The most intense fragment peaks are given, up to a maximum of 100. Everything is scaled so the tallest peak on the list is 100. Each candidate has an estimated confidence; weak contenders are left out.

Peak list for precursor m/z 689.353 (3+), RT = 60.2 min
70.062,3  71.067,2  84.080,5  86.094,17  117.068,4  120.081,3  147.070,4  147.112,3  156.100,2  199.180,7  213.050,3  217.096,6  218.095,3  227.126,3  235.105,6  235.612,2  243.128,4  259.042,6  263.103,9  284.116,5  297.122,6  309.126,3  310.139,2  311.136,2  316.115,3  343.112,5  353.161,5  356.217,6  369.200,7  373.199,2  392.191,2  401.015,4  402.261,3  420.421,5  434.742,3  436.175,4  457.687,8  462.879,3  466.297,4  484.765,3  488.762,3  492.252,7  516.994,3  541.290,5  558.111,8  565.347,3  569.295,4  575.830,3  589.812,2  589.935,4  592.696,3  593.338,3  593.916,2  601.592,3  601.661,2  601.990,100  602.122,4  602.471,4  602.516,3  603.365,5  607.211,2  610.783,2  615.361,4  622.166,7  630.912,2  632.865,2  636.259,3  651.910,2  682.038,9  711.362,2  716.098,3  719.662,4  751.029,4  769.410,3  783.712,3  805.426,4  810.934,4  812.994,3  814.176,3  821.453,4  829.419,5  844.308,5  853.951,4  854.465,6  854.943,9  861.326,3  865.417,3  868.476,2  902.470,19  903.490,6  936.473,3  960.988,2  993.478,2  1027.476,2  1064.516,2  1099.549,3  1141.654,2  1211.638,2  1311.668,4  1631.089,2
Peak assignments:
y1+ 147.11
y3+ 373.20
y5+ 541.29
y9+ 868.48
y9++ 434.74
y10++ 492.25
y12+ 1211.64
y16++ 805.43
y17++ 853.95
y18++ 902.47
b2+ 263.10
a2+ 235.11
immonium P 70.06
immonium K-NH3 84.08
immonium L/I 86.09
immonium F 120.08
Peptide matches: {"FDPPEGIVIDDGAAKPAPEK": "90%"}
Formula: C93H144N22O31
Calculated monoisotopic mass: 2065.0368 Da
Explained intensity: 19%
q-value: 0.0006
From protein: L-ascorbate peroxidase (L484_013363, W9QYX9)
Order not fixed by the main ion series: F1-D2, E5-V8, I9-D10, G12-K15, P16-A17, P18-E19

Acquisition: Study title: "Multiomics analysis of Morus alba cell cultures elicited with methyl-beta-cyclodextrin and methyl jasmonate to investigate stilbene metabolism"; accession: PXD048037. The sample comes from Morus alba. Sample details: material: suspension culture cells; extract: total protein, phenol extraction, tryptic digest. The digest was prepared with trypsin. MS2 spectra: CID, acquired on 6550 iFunnel Q-TOF LC/MS.